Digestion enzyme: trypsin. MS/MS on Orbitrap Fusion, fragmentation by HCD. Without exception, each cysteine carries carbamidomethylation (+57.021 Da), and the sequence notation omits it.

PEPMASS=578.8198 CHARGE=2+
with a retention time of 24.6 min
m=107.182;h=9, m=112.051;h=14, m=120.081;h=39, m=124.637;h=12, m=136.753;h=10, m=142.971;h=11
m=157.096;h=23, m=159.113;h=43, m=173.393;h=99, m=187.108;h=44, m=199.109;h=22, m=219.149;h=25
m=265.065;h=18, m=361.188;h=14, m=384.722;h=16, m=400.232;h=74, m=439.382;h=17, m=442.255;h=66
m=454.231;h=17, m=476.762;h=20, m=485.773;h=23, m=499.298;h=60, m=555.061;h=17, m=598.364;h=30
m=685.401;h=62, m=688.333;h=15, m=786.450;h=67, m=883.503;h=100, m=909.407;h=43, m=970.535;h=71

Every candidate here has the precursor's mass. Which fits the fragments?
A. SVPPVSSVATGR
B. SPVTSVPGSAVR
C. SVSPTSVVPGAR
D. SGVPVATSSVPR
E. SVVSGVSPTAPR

It's C: SVSPTSVVPGAR.

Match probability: 99%
Annotation:
159.11 a2
187.11 b2
199.11 PT internal
384.72 y8-H2O^2
400.23 y4
442.26 y9^2
454.23 b5-H2O
476.76 y10-H2O^2
485.77 y10^2
499.30 y5
598.36 y6
685.40 y7
786.45 y8
883.50 y9
970.54 y10